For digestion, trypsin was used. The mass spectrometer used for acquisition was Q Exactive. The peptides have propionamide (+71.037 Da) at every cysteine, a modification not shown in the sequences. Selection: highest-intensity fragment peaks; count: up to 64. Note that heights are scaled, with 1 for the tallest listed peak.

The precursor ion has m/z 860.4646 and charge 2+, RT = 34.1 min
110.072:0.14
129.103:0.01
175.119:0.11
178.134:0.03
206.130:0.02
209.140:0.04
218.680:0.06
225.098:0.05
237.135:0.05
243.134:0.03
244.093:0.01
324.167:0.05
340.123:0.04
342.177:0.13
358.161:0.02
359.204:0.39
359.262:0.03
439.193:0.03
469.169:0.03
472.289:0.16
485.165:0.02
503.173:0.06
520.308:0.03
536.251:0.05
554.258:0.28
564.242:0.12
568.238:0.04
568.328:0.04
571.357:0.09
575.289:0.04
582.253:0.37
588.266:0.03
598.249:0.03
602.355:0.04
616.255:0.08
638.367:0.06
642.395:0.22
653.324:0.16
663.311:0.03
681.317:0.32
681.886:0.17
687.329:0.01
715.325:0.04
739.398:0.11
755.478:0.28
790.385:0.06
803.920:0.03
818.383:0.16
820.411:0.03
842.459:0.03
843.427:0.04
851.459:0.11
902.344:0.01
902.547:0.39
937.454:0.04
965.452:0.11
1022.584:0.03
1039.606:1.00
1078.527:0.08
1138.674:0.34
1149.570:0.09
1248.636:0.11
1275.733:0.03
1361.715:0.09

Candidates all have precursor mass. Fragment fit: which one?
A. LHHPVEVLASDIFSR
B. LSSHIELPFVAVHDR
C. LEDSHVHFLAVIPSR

Answer: C (LEDSHVHFLAVIPSR). Number of matched b and y ions: 2 for A, 2 for B and 26 for C.

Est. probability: 99%
Fragment assignments:
y1+ 175.12
y3+ 359.20
y4+ 472.29
y5+ 571.36
y6+ 642.40
y7+ 755.48
y8+ 902.55
y9+ 1039.61
y9++ 520.31
y10+ 1138.67
y11+ 1275.73
y11++ 638.37
y12++ 681.89
y13++ 739.40
y14++ 803.92
b2+ 243.13
b3+ 358.16
b5+ 582.25
b6+ 681.32
b7+ 818.38
b8+ 965.45
b9+ 1078.53
b10+ 1149.57
b10++ 575.29
b11+ 1248.64
b12+ 1361.72
y3-NH3+ 342.18
y9-NH3+ 1022.58
b5-H2O+ 564.24
b6-H2O+ 663.31
a5+ 554.26
a6+ 653.32
a7+ 790.39
a8+ 937.45
prec-H2O++ 851.46
internal HV-CO 209.14
internal SH 225.10
internal HV 237.14
internal SHV 324.17
internal DSH 340.12
internal DSHV 439.19
internal EDSH 469.17
imm(H) 110.07